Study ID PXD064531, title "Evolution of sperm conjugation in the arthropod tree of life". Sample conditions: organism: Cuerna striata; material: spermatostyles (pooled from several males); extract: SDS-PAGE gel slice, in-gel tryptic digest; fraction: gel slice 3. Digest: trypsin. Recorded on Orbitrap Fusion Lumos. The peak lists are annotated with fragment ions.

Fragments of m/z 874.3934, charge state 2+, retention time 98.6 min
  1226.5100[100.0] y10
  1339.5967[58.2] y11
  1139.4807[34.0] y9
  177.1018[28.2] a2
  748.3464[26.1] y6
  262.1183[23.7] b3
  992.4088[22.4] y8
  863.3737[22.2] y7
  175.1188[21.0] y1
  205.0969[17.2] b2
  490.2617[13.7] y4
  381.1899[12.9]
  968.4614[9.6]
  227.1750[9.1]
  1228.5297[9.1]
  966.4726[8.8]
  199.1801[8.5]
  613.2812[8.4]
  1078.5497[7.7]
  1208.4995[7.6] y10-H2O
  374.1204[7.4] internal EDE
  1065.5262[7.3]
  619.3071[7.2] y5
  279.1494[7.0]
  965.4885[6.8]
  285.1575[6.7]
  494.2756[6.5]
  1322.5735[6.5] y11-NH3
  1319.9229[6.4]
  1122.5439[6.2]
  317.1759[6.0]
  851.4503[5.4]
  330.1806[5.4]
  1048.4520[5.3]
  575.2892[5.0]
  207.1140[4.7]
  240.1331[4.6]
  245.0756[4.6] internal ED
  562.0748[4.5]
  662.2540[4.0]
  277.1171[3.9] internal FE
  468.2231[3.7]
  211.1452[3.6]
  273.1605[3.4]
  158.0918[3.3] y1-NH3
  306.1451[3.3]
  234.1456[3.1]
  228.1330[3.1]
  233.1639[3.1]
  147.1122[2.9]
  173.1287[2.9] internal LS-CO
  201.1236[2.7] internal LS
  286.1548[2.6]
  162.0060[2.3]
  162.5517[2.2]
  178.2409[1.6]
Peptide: GFGFLSFEDEESVER
Reliability: high
PTMs: none
Formula: C78H110N18O28
Theoretical neutral mass: 1746.7737 Da
Precursor mass error: -0.8 ppm
Intensity explained: 67%
Bonds covered: 11 of 14
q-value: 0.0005
Residues whose order the peaks leave open: G1-F2, S12-E14